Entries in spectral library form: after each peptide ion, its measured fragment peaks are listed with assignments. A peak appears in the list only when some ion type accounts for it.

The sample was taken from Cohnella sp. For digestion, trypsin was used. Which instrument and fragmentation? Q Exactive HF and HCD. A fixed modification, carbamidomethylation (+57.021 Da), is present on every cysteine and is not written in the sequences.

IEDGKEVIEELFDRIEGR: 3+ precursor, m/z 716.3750
102.056 13 = imm E | 120.081 35 = imm F | 175.120 17 = y1 | 215.139 47 = a2 | 232.141 23 = y2 | 243.135 45 = b2 |
315.688 17 = y5^2 | 503.281 13 = y8^2 | 597.318 36 = y15^3 | 632.316 16 = y10^2 | 635.663 42 = y16^3 | 636.001 60 = y16^3+i |
688.866 17 = y11^2 | 710.372 29 = precursor-H2O^3 | 738.396 29 = y12^2 | 738.900 33 = y12^2+i | 802.924 68 = y13^2 | 867.450 17 = b8-NH3 |
895.476 44 = y15^2 | 952.989 100 = y16^2 | 1009.000 16 = y17-NH3^2 | 1017.513 24 = y17^2
Confidence: 99%

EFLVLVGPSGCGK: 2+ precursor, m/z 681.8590
102.056 13 = a1 | 120.081 34 = imm F | 129.103 31 = y1-H2O | 130.087 9 = y1-NH3 | 147.113 19 = y1 | 204.135 10 = y2 |
249.124 25 = a2 | 259.108 7 = b2-H2O | 277.119 47 = b2 | 364.165 7 = y3 | 372.191 27 = b3-H2O | 390.202 57 = b3 |
421.187 8 = y4 | 471.259 14 = b4-H2O | 489.272 19 = b4 | 602.353 9 = b5 | 605.273 30 = y6 | 662.293 100 = y7 |
673.352 11 = precursor-NH3^2 | 761.365 48 = y8 | 874.446 42 = y9 | 973.511 19 = y10
Confidence: 99%

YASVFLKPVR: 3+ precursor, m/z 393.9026
120.081 19 = imm F | 136.076 100 = imm Y | 158.092 5 = y1-NH3 | 175.120 31 = y1 | 207.113 22 = a2 | 235.108 5 = b2 |
240.135 8 = int. ASV-H2O | 258.146 3 = int. ASV | 274.186 3 = y2 | 334.175 6 = int. SVF | 371.242 22 = y3 | 380.248 19 = y6^2 |
429.783 8 = y7^2 | 473.298 18 = y8^2 | 499.337 18 = y4 | 499.810 4 = y9-H2O^2 | 503.293 10 = b9^2 | 508.817 25 = y9^2 |
612.422 15 = y5 | 759.488 18 = y6
Confidence: 99%

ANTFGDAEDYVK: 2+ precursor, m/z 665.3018
102.055 10 = imm E | 120.081 36 = imm F | 129.102 33 = y1-H2O | 130.087 18 = y1-NH3 | 136.076 43 = imm Y | 147.113 39 = y1 |
158.093 7 = a2 | 169.061 17 = b2-NH3 | 186.088 62 = b2 | 246.183 11 = y2 | 269.125 30 = b3-H2O | 270.111 7 = b3-NH3 |
287.135 38 = b3 | 409.247 13 = y3 | 524.278 12 = y4 | 563.758 13 = y10-H2O^2 | 620.784 10 = y11-H2O^2 | 653.318 10 = y5 |
656.306 35 = precursor-H2O^2 | 724.346 24 = y6 | 839.381 17 = y7 | 896.401 100 = y8 | 1043.468 50 = y9 | 1144.511 18 = y10
Confidence: 99%